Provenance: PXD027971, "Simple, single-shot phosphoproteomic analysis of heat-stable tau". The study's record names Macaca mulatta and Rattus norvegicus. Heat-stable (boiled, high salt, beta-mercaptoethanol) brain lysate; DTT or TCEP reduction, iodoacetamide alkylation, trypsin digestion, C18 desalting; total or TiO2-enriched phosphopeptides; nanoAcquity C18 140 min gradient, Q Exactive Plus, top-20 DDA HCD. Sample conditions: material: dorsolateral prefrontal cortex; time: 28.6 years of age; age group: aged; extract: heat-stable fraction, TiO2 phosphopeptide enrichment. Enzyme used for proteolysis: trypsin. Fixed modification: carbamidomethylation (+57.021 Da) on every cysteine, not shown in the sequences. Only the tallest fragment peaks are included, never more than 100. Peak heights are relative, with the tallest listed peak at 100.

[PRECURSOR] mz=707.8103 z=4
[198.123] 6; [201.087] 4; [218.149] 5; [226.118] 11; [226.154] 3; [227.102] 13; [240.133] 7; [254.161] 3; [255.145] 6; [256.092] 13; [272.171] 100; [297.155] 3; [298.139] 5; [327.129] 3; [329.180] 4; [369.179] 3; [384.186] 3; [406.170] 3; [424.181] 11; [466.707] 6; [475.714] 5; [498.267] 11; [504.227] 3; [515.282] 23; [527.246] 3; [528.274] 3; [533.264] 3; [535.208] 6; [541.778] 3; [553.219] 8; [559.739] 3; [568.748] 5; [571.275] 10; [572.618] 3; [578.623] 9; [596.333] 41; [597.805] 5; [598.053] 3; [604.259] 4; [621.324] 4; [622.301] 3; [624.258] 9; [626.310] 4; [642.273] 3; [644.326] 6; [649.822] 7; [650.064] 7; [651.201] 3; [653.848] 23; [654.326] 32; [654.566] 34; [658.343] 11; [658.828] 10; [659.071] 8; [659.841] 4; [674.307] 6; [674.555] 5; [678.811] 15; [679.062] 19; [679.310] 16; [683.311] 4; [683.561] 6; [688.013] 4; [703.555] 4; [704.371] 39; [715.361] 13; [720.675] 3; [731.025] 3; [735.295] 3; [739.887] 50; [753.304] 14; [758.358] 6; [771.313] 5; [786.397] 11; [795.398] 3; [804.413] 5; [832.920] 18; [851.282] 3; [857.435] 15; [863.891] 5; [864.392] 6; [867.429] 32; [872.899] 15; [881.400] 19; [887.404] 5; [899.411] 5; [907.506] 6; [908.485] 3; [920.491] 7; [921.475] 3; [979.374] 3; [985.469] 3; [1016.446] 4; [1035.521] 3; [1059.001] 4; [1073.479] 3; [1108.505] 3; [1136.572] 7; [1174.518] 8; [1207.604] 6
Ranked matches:
- EDS(+79.97)KEAEKS(+79.97)GEATDGARPQALPEPR 99%
Elemental formula: C109H180N34O50P2; Calculated monoisotopic mass: 2827.2063 Da; Precursor mass error: +2.1 ppm; Bonds covered: 10 of 24; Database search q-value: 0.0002; Residues whose order the peaks leave open: E1-E5, A6-S9, G15-R17, P18-L21, P22-E23, P24-R25
Peak labels: 254.16 = y_2-H2O, 255.15 = y_2-NH3, 272.17 = y_2, 297.16 = internal-PQA, 384.19 = y_3-NH3, 498.27 = y_4, 596.33 = y_11++, 642.27 = b_6-H3PO4, 651.20 = b_5-H2O, 653.85 = y_12++, 683.31 = p-H3PO4++++, 683.56 = p-H3PO4++++ 13C, 703.56 = p-NH3++++, 704.37 = y_13++, 720.68 = y_20+++, 739.89 = y_14++, 771.31 = b_7-H3PO4, 795.40 = y_15-H2O++, 804.41 = y_15++, 832.92 = y_16++, 851.28 = b_7-H2O, 867.43 = y_17-H3PO4++, 899.41 = b_8-H3PO4, 907.51 = y_8, 979.37 = b_8-H2O
Further peaks fit a co-eluting peptide: KAEGAATEEEGTPKESEPQAAAEPAEAK (4+), giving 218.15 = y_2, 329.18 = b_3, 515.28 = y_5, 528.27 = b_6, 644.33 = y_6, 715.36 = y_7, 786.40 = y_8, 857.44 = y_9, 1073.48 = b_11, 1174.52 = b_12